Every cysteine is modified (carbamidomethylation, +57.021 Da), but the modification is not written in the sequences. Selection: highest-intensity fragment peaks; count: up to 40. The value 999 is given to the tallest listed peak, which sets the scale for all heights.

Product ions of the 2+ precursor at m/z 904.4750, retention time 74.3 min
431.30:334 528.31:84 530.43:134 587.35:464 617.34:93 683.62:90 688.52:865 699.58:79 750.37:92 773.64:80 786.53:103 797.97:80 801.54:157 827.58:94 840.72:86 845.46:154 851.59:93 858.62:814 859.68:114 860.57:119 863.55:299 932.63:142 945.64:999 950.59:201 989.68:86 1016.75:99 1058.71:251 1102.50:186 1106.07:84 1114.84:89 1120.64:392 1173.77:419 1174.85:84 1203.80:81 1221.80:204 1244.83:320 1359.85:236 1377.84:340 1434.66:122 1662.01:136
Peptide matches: {"VFTSEADLSGITGVGNLK": 0.99}
Modified residues: none | Chemical formula: C79H130N20O28 | Calculated mass: 1806.9363 Da | Mass error: -0.5 ppm | Explained intensity: 81% | Bonds covered: 11 of 17
Matched peaks: y4 431.30; y5 530.43; y6 or y12^2 587.35; b6-H2O 617.34; y7 688.52; b7 750.37; y8 801.54; b8-H2O 845.46; y9 858.62; y9 isotope 859.68; b8 863.55; b9-H2O 932.63; y10 945.64; b9 950.59; y11 1058.71; b11 1120.64; y12 1173.77; y12 isotope 1174.85; b12 1221.80; y13 1244.83; b14-H2O 1359.85; b14 1377.84; b17 1662.01

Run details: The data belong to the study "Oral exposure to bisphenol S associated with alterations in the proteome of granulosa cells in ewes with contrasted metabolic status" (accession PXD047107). Sampled organism(s): Ovis aries. Recorded for this sample: strain: Ile-de-France; material: granulosa cells from preovulatory follicles; fraction: gel band 3. Protease: trypsin. The peptides were measured on LTQ Orbitrap Velos. Low-resolution MS/MS; allow 0.5 m/z on fragment masses.